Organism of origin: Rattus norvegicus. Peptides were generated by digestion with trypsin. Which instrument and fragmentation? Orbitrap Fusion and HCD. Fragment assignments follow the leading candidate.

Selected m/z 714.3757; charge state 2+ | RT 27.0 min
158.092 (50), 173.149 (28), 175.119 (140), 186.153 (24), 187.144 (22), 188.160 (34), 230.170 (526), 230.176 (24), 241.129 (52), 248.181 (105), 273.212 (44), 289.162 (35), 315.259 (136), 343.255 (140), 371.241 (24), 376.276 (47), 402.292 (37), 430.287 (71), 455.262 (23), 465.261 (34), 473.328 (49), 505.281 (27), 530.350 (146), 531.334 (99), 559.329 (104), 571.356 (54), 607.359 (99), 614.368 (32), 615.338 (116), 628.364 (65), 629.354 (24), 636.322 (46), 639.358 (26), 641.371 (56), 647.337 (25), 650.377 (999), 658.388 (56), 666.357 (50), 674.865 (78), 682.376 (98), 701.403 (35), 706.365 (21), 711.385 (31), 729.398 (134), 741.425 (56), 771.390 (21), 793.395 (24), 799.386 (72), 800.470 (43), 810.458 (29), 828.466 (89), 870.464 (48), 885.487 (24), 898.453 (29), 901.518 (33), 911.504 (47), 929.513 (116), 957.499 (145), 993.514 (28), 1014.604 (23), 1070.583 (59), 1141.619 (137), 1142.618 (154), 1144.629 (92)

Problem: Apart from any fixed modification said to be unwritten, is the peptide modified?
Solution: Yes. What should be reported: a TMT 6/10/11-plex tag on the N-terminus, oxidation on M4 and oxidation on M9.

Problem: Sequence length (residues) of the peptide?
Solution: 10 amino acid residues.

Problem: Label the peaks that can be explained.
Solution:
y(1)	175.12
b(1)	343.26
b(2)	430.29
b(3)	559.33
b(4)	706.37
b(5)	793.40
b(7)	993.51
y(1)-NH3	158.09
y(3)-CH4SO	371.24
y(5)-CH4SO	571.36
y(6)-CH4SO	658.39
b(5)-CH4SO	729.40
b(6)-CH4SO	828.47
b(7)-CH4SO	929.51
a(1)	315.26
a(2)	402.29
a(3)	531.33
precursor-CH4SO++	682.38
tag ion	230.17

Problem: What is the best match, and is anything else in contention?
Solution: (tmt)-LSEM(ox)SVTLM(ox)R
Posterior probability: 99%

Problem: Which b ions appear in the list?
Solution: b1, b2, b3, b4, b5 and b7.

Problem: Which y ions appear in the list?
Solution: y1.